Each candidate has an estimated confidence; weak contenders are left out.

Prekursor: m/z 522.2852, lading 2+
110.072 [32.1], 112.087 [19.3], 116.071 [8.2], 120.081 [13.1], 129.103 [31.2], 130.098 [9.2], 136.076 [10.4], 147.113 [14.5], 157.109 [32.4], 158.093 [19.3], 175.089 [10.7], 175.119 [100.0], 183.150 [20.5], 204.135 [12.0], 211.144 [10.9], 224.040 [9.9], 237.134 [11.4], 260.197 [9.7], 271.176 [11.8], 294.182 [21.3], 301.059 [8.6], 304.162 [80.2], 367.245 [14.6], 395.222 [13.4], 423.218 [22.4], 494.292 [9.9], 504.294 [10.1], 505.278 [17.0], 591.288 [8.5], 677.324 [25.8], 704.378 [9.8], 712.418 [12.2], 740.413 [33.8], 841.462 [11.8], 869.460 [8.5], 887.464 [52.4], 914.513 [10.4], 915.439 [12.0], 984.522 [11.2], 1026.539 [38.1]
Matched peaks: 175.119 is y1; 304.162 is y2; 677.324 is y5; 887.464 is y7; 367.245 is b3; 740.413 is b6; 869.460 is b7; 157.109 is y1-18; 158.093 is y1-17; 237.134 is b2-17; 712.418 is a6; 841.462 is a7; 183.150 is internal PI-28; 211.144 is internal PI; 112.087 is immonium R-17; 120.081 is immonium F
Best hit: RPIPFEER (prob. 0.99)
Monoisotopic mass: 1042.5560 Da
Precursor mass error: -0.1 ppm
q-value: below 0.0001
Protein: 5-methyltetrahydropteroyltriglutamate--homocysteine methyltransferase (metE, P80877)
Species: Bacillus subtilis
Order not fixed by the main ion series: P2-I3, P4-E6

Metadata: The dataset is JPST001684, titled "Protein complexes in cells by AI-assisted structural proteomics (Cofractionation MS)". Species: Bacillus subtilis subsp. subtilis str. 168. Conditions of this sample: strain: 168. The enzyme used for digestion was trypsin. The experiment used Q Exactive as its mass spectrometer.